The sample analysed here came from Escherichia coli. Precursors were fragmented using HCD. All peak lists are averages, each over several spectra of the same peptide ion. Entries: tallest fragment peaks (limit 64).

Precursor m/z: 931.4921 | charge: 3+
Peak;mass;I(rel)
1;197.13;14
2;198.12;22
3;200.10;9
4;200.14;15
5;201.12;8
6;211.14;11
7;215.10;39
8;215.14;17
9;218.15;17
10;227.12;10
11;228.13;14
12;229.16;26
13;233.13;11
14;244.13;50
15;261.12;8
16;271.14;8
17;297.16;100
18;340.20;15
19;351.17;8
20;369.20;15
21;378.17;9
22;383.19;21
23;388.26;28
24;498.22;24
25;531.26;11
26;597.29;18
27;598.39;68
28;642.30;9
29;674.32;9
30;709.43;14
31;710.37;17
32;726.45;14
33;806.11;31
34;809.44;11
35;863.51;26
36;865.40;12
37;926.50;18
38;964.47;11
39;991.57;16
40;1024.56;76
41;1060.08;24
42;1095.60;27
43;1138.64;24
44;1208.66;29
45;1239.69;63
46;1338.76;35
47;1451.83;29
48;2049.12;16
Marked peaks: 218.15 = y2; 388.26 = y4; 598.39 = y6; 726.45 = y7; 863.51 = y8; 991.57 = y9; 1138.64 = y10; 1239.69 = y11; 1338.76 = y12; 1451.83 = y13; 926.50 = y17^2; 1024.56 = y19^2; 1060.08 = y20^2; 1095.60 = y21^2; 215.10 = b2; 378.17 = b3; 674.32 = b6; 200.14 = y2-H2O; 201.12 = y2-NH3; 709.43 = y7-NH3; 197.13 = int(PV); 200.10 = int(QA); 211.14 = int(PI); 233.13 = int(YP-CO); 261.12 = int(YP); 271.14 = int(QAA); 297.16 = int(PQA); 383.19 = int(PVAD); 498.22 = int(PVADD); 597.29 = int(PVADDV)
ID: DVYPQAAPVADDVLVTFQHQPIGLAK, probability 99%
Modifications: none | Monoisotopic mass: 2791.4545 Da | Intensity explained: 71% | Bonds covered: 16 of 25 | From protein: Ribosomal RNA small subunit methyltransferase F (rsmF, P76273) | Order taken from the database: D1-V2, P4-Q5, P8-V9, A10-V13, P21-I22, G23-L24, A25-K26